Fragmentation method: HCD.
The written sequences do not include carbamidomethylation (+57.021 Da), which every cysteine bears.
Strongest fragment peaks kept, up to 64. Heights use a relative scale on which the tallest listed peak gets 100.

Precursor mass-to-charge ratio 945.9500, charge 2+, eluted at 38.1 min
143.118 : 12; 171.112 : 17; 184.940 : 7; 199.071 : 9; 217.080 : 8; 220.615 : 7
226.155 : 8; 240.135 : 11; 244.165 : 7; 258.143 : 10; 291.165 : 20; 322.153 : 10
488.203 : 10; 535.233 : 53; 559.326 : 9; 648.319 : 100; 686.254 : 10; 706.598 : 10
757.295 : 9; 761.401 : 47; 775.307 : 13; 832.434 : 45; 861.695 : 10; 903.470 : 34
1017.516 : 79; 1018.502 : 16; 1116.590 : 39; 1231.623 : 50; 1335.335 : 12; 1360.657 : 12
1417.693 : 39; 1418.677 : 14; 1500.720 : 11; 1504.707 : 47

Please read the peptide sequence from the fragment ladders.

Since the precursor at m/z 945.9500 has charge 2+, its neutral mass is 1889.885 Da.

The y series goes from the C-terminus, and its starting value is water plus a proton (19.018):
y ion 291.165: +272.147 = an unread stretch
y ion 535.233: +244.068 = possibly D + E
y ion 648.319: +113.086 = L/I
y ion 761.401: +113.082 = L/I
y ion 832.434: +71.033 = A
y ion 903.470: +71.036 = A
y ion 1017.516: +114.046 = N
y ion 1116.590: +99.074 = V
y ion 1231.623: +115.033 = D
y ion 1360.657: +129.034 = E
y ion 1417.693: +57.036 = G
y ion 1504.707: +87.014 = S
From the last y ion to the whole peptide (MH+): 386.19 = an unread stretch

b series, read from the N-terminus, starting from a proton (1.007):
b2 171.112: +170.105 = possibly A + V, or G + L/I
b3 258.143: +87.031 = S
b ion 775.307: +517.164 = an unread stretch

Given the precursor mass, the b ion at 258.143 and the y ion at 1504.707 break bonds that are 129.05 apart: E

That gives [170.105]SESGEDVNAALL[244.068][272.147]; these steps do not settle the rest. I and L are not distinguished.

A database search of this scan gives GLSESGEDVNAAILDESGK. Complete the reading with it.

170.105: GL, 170.106 by calculation
244.068: DE, 244.070 by calculation
272.147: SGK, 272.148 by calculation
Whole peptide: calculated 1889.885 Da, measured 1889.885.

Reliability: confident
Peaks accounted for: 143.118 -> a2, 171.112 -> b2, 199.071 -> internal SE-H2O, 217.080 -> internal SE, 240.135 -> b3-H2O, 258.143 -> b3, 291.165 -> y3, 535.233 -> y5, 648.319 -> y6, 757.295 -> b8-H2O, 761.401 -> y7, 775.307 -> b8, 832.434 -> y8, 903.470 -> y9, 1017.516 -> y10, 1116.590 -> y11, 1231.623 -> y12, 1360.657 -> y13, 1417.693 -> y14, 1504.707 -> y15